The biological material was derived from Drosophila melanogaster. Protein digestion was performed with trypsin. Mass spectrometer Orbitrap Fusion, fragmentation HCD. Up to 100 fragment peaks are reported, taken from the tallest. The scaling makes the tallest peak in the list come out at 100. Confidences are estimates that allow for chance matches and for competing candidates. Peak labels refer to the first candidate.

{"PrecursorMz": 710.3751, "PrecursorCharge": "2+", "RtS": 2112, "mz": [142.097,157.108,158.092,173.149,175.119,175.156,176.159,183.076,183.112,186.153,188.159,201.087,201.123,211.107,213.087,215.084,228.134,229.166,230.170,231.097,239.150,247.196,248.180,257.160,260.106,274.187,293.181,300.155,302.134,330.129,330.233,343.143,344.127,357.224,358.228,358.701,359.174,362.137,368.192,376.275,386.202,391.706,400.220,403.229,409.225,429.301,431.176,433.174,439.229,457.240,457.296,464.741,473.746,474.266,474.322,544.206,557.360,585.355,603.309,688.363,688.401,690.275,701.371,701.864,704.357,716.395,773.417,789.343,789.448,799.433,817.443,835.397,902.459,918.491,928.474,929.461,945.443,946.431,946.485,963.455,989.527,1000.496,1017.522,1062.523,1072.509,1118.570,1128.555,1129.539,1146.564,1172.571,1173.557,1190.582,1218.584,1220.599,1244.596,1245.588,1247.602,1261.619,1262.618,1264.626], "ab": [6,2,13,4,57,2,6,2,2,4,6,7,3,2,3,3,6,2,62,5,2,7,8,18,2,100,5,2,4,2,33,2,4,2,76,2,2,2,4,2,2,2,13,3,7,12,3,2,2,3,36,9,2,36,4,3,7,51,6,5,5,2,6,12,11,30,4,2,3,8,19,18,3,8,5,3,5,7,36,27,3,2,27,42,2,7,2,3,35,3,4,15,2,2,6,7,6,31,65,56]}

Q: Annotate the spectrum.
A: 175.119 is y1; 274.187 is y2; 403.229 is y3; 474.266 is y4; 603.309 is y5; 704.357 is y6; 835.397 is y7; 963.455 is y8; 1062.523 is y9; 358.228 is b1; 457.296 is b2; 585.355 is b3; 716.395 is b4; 817.443 is b5; 946.485 is b6; 1017.522 is b7; 1146.564 is b8; 157.108 is y1-H2O; 158.092 is y1-NH3; 257.160 is y2-NH3; 386.202 is y3-NH3; 457.240 is y4-NH3; 945.443 is y8-H2O; 946.431 is y8-NH3; 799.433 is b5-H2O; 928.474 is b6-H2O; 929.461 is b6-NH3; 1000.496 is b7-NH3; 1128.555 is b8-H2O; 1129.539 is b8-NH3; 330.233 is a1; 429.301 is a2; 557.360 is a3; 688.401 is a4; 789.448 is a5; 918.491 is a6; 989.527 is a7; 1118.570 is a8; 701.371 is precursor-H2O 2+; 701.864 is precursor-NH3 2+; 183.076 is EA-H2O internal; 201.087 is EA internal; 213.087 is TE-H2O internal; 228.134 is VQ internal; 231.097 is TE internal; 260.106 is QM internal; 300.155 is AEV internal; 302.134 is TEA internal; 330.129 is EAE internal; 344.127 is MTE-H2O internal; 359.174 is VQM internal; 362.137 is MTE internal; 431.176 is TEAE internal; 433.174 is MTEA internal; 230.170 is tag ion

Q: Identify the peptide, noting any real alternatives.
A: [+229.1629]-QVQMTEAEVR
Certainty: near certain

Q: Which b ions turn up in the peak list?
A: b1, b2, b3, b4, b5, b6, b7 and b8.

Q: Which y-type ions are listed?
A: y1, y2, y3, y4, y5, y6, y7, y8 and y9.

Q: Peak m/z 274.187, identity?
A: m/z 274.187 = y2; the last 2 residues (VR), charge 1+.

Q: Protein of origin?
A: Serine/threonine-protein phosphatase beta isoform (flw, P48462), residues 26 to 35.